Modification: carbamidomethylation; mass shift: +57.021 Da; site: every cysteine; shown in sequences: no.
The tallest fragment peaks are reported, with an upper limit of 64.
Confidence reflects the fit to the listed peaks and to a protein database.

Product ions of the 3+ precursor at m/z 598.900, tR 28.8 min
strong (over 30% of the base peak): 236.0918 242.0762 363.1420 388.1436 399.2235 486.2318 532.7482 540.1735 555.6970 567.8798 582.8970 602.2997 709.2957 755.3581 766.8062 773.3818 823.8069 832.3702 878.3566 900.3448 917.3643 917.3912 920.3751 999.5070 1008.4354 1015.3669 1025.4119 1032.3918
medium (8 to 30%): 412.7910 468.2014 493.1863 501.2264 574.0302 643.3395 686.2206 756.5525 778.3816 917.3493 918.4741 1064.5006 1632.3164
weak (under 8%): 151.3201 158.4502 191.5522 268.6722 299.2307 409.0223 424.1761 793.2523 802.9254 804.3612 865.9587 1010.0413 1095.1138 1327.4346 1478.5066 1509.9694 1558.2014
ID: MMDSGQIDFY(ph)QHDK
Certainty: 0.90
PTMs: phosphorylation on Y10
Molecular formula: C73H108N19O28PS2
Monoisotopic mass: 1793.6790 Da
Share of listed intensity explained: 23%
Cleavages seen: 5 of 13
Protein's organism: Homo sapiens
Precursor neutral mass: 1793.678 Da
Explained peaks:
917.3493: y6
1032.3918: y7
709.2957: y11 2+
766.8062: y12 2+
1025.4119: b9
900.3448: y6-NH3
1015.3669: y7-NH3
823.8069: y13-NH3 2+

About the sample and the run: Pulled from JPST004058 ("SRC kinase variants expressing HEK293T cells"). Taxonomy: Homo sapiens. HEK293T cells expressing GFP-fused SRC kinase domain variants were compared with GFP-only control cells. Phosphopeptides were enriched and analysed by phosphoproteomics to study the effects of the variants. Digested with trypsin.